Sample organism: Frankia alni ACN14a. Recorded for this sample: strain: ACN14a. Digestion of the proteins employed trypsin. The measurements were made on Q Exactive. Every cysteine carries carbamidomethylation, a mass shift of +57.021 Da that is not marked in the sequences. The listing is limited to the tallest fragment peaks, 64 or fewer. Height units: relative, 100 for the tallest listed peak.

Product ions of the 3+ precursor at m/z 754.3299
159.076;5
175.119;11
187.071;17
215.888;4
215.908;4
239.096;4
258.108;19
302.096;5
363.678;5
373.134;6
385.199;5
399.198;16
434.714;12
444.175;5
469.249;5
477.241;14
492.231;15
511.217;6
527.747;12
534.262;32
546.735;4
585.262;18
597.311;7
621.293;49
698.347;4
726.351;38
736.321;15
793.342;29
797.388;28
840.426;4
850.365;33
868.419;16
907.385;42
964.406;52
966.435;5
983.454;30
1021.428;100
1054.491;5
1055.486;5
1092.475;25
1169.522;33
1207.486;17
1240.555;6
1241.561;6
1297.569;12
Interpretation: GRGPTGAEAADADAGGGGGDSGGGSTR
Certainty: very strong, 99%
Mods: none
Molecular formula: C85H137N33O40
Theoretical neutral mass: 2259.9701 Da
Error: -1.0 ppm
Explained intensity: 97%
Bonds covered: 18 of 26
Measured neutral mass: 2259.968 Da
Order taken from the database: G1-T5, G6-A7, G23-T26
Ion assignments: 159.08 = internal TG; 175.12 = y1; 187.07 = internal AD; 258.11 = internal GAE; 302.10 = internal DAD; 363.68 = b8^2; 373.13 = internal ADAD; 399.20 = b9^2; 434.71 = b10^2; 469.25 = b5; 477.24 = y5; 492.23 = b11^2; 511.22 = y13^2; 527.75 = b12^2; 534.26 = y6; 546.74 = y14^2; 585.26 = b13^2; 597.31 = b7; 621.29 = y7; 726.35 = b8; 736.32 = y8; 793.34 = y9; 797.39 = b9; 840.43 = a10; 850.37 = y10; 868.42 = b10; 907.39 = y11; 964.41 = y12; 966.44 = b11-NH3; 983.45 = b11; 1021.43 = y13; 1054.49 = b12; 1055.49 = b12+i; 1092.48 = y14; 1169.52 = b13; 1207.49 = y15; 1240.56 = b14; 1241.56 = b14+i; 1297.57 = b15